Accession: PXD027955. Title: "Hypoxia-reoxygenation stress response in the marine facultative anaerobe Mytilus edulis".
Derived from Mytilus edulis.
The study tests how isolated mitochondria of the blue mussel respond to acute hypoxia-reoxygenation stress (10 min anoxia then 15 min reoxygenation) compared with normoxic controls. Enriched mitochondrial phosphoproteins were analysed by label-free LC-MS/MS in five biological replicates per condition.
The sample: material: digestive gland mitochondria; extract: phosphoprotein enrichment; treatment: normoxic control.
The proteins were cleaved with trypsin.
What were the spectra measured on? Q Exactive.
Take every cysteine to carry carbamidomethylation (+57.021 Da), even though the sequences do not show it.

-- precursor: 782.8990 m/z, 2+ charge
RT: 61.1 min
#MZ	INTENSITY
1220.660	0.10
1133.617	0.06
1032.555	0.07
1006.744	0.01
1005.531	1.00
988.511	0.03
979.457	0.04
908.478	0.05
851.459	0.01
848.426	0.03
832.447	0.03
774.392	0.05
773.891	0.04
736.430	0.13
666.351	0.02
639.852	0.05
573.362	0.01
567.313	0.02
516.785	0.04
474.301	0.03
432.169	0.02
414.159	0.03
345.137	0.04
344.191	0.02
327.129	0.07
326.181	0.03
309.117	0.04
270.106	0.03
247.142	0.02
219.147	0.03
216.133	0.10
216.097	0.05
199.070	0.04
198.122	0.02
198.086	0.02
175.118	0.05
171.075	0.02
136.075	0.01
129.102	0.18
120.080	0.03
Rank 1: ESQSKPGDYVLSVR [99%]
Mods: none; Monoisotopic mass: 1563.7893 Da; Error: -3.7 ppm; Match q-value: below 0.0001; From protein: Tyrosine-protein phosphatase non-receptor type (MEDL_4107, A0A8S3PZ24); Organism: Mytilus edulis; Neutral mass: 1563.783 Da
Peaks accounted for:
136.075 → immonium Y
175.118 → y1
198.086 → int. SQ-H2O
198.122 → int. SK-H2O
199.070 → b2-H2O
216.097 → int. SQ
216.133 → int. SK
270.106 → int. PGD
327.129 → b3-H2O
344.191 → y3-NH3
345.137 → b3
414.159 → b4-H2O
432.169 → b4
474.301 → y4
567.313 → y10²⁺
573.362 → y5
666.351 → y12-NH3²⁺
736.430 → y6
773.891 → parent-H2O²⁺
774.392 → parent-NH3²⁺
851.459 → y7
908.478 → y8
988.511 → y9-NH3
1005.531 → y9
1133.617 → y10
1220.660 → y11